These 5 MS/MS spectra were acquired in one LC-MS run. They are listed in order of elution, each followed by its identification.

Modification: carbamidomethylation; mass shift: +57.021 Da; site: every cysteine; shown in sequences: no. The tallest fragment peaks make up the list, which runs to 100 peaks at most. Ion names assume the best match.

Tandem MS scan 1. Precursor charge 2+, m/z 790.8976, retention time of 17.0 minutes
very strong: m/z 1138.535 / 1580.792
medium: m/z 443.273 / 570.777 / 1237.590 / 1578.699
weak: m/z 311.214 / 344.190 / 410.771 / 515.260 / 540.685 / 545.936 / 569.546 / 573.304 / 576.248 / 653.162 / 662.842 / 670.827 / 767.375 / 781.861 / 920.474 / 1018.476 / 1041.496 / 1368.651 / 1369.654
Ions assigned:
  1041.496 y11
  1138.535 y12 +P
  1237.590 y13 +V
  1368.651 y14 +M
  443.273 b4
Putative peptide: LVMVPGGGHCGANIAK (90%)

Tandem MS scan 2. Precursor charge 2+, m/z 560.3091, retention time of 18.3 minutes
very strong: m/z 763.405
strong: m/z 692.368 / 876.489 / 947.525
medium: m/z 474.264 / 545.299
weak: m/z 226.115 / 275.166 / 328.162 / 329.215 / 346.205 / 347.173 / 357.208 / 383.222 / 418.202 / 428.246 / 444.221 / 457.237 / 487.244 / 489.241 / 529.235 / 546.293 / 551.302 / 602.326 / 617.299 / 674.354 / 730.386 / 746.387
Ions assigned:
  275.166 y3 +GAK
  346.205 y4 +A
  474.264 y5 +Q
  545.299 y6 +A
  692.368 y7 +F
  763.405 y8 +A
  876.489 y9 +I
  947.525 y10 +A
  357.208 b4
  428.246 b5 +A
  457.237 y5-NH3
  746.387 y8-NH3
  226.115 b3-H2O
  329.215 a4
  551.302 prec-H2O++
  418.202 AFAQ internal
Putative peptide: ATAIAFAQAGAK (99%)

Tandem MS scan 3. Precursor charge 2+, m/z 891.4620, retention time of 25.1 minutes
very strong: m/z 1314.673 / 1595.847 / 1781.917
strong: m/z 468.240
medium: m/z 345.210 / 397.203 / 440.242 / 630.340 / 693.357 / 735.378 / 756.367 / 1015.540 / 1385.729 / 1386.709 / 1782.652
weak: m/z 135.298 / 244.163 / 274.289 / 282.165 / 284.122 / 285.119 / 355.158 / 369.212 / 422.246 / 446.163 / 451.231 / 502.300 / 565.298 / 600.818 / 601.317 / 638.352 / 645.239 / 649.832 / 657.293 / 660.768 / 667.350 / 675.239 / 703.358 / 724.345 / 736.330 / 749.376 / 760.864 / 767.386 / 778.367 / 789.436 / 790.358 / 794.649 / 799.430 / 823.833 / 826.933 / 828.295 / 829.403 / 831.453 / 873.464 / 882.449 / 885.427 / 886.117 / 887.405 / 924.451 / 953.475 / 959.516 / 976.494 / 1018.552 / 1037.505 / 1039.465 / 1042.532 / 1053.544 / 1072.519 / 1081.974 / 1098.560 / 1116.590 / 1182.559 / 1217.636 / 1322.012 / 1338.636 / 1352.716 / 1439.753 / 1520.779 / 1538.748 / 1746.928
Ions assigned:
  244.163 y2 +PK
  345.210 y3 +T
  630.340 y6 +EGV
  1015.540 y10
  1116.590 y11 +T
  1217.636 y12 +T
  1314.673 y13 +P
  1385.729 y14 +A
  693.357 y14++
  1595.847 y16 +PI
  284.122 b3 +DAP
  397.203 b4 +I
  468.240 b5 +A
  565.298 b6 +P
  767.386 b8 +TT
  1338.636 b14
  1538.748 b16 +VT
  1098.560 y11-H2O
  789.436 y16-H2O++
  749.376 b8-H2O
  369.212 a4
  882.449 prec-H2O++
  1781.917 prec
Putative peptide: DAPIAPTTGQTVEGVTPK (99%)

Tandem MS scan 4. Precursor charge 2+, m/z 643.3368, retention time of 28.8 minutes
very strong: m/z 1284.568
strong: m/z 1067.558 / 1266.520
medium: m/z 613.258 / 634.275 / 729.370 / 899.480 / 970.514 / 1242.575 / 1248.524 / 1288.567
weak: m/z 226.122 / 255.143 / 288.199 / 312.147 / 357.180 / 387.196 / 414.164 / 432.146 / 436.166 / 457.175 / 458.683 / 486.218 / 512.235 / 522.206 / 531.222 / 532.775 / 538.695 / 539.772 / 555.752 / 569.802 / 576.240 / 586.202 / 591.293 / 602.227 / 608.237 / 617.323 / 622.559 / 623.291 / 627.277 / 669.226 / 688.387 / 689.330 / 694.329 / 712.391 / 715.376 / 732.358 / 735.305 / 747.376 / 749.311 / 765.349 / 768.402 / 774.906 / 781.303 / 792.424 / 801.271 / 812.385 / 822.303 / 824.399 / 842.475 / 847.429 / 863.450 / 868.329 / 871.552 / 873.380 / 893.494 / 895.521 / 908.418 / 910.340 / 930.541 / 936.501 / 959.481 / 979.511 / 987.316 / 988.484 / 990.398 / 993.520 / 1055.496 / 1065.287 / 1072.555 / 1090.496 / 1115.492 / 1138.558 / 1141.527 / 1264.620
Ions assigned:
  729.370 y6
  842.475 y7 +L
  899.480 y8 +G
  970.514 y9 +A
  1067.558 y10 +P
  569.802 y11++ +A
  387.196 b4
  895.521 b9
  993.520 b10-NH3
  486.218 QLDE internal
Putative peptide: FAPAGLPQLDEK (99%)

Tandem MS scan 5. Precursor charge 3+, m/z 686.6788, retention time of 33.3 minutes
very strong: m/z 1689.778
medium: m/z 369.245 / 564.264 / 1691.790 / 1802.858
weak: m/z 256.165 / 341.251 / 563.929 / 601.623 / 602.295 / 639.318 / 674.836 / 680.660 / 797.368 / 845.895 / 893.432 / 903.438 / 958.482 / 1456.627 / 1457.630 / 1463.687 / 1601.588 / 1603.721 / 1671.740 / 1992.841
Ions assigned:
  639.318 y13++
  674.836 y14++ +A
  1463.687 y15 +D
  1689.778 y17 +PE
  1802.858 y18 +L
  601.623 y18+++
  958.482 y19++ +L
  256.165 b3 +AAL
  369.245 b4 +L
  602.295 y12-NH3++
  893.432 y18-NH3++
  341.251 a4
Putative peptide: AALLPEDAGAASHLASFAMSK (90%)

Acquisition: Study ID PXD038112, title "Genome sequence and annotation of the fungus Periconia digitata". Organism: Periconia digitata. Recorded for this sample: strain: Y3 (CNCM I-4278); material: mycelium. Digestion of the proteins employed trypsin. The instrument was timsTOF Pro.